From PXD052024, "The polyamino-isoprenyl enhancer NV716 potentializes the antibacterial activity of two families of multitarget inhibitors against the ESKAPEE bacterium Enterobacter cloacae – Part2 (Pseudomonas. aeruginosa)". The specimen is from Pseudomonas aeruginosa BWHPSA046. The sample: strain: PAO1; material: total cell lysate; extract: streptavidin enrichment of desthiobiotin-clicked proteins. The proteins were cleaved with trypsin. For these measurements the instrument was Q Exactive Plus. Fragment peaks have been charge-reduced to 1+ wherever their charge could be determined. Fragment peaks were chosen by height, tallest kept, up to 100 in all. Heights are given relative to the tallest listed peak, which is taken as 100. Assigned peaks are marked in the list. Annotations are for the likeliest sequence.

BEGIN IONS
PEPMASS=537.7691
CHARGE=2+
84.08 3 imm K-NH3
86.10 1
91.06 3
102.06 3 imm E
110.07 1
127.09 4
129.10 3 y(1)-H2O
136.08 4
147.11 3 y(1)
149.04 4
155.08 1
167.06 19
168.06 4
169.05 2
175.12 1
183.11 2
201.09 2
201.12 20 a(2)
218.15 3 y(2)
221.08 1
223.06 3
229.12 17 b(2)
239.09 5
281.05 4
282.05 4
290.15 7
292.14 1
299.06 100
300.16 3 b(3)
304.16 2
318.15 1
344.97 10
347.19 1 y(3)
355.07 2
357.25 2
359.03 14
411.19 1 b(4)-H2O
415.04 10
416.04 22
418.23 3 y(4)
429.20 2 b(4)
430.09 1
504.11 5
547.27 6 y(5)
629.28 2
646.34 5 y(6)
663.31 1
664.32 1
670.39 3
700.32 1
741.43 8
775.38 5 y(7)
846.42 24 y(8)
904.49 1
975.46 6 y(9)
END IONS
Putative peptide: VEAEVEAEAK (99%)
Modifications: none; Formula: C45H75N11O19; Theoretical neutral mass: 1073.5241 Da; Mass error: -0.4 ppm; Intensity explained: 29%; Cleavages seen: 9 of 9; Measured neutral mass: 1073.524 Da; Residues the ladder does not order: none